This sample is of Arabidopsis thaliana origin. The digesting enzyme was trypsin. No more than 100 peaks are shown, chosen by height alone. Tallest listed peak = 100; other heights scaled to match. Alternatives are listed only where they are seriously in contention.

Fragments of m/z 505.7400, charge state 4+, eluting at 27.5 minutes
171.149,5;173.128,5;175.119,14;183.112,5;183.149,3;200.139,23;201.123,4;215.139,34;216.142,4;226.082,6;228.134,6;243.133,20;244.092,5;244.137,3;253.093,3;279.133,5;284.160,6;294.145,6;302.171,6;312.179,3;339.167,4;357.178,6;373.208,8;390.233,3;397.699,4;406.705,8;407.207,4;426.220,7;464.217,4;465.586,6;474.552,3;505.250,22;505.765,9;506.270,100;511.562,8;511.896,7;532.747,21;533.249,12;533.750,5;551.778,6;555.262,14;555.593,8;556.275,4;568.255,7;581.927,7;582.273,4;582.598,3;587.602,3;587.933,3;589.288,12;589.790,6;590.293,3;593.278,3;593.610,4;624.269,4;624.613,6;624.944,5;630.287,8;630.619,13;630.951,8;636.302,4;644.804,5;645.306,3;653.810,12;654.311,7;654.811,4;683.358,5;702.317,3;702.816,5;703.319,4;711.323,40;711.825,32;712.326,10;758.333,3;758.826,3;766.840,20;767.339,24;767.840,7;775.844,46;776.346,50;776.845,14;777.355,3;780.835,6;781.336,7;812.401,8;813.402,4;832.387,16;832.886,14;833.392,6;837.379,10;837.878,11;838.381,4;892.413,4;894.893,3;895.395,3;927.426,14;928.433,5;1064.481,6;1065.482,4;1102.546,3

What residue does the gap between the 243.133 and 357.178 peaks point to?
Taking the difference yields 114.045, in agreement with asparagine (N), residue mass 114.043.

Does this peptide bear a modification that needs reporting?
The answer is no.

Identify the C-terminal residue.
Arginine, written R.

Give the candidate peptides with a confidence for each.
IENLEDELHDEKENHR
Confidence in the match: 0.99
Other contenders: n/a

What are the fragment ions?
- 175.119: y1
- 200.139: int. NL-28
- 215.139: a2
- 216.142: a2 13C
- 226.082: int. EN-18
- 228.134: int. NL
- 243.133: b2
- 244.092: int. EN
- 244.137: b2 13C
- 253.093: int. HD
- 312.179: y2
- 339.167: b3-18
- 357.178: b3
- 397.699: y6-18^2+
- 406.705: y6^2+
- 407.207: y6^2+ 13C
- 426.220: y3
- 464.217: y7^2+
- 474.552: y11^3+
- 532.747: y8^2+
- 533.249: y8^2+ 13C
- 533.750: y8^2+ 13C2
- 555.262: y4
- 582.273: b5-17
- 589.288: y9^2+
- 589.790: y9^2+ 13C
- 590.293: y9^2+ 13C2
- 593.278: y14^3+
- 593.610: y14^3+ 13C
- 644.804: y10-18^2+
- 645.306: y10-18^2+ 13C
- 653.810: y10^2+
- 654.311: y10^2+ 13C
- 654.811: y10^2+ 13C2
- 683.358: y5
- 702.317: y11-18^2+
- 702.816: y11-17^2+
- 703.319: y11-17^2+ 13C
- 711.323: y11^2+
- 711.825: y11^2+ 13C
- 712.326: y11^2+ 13C2
- 766.840: y12-18^2+
- 767.339: y12-18^2+ 13C
- 767.840: y12-18^2+ 13C2
- 775.844: y12^2+
- 776.346: y12^2+ 13C
- 776.845: y12^2+ 13C2
- 812.401: y6
- 813.402: y6 13C
- 832.387: y13^2+
- 832.886: y13^2+ 13C
- 833.392: y13^2+ 13C2
- 927.426: y7
- 928.433: y7 13C
- 1064.481: y8
- 1065.482: y8 13C

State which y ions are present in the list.
y1, y2, y3, y4, y5, y6, y7, y8, y9, y10, y11, y12, y13 and y14.

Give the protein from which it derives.
Filament-like plant protein 4 (FPP4, Q0WSY2), residues 815 to 830 (other genes whose proteins hold it: 3).

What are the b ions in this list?
b2 and b3.

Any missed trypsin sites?
Yes, 1: after K12.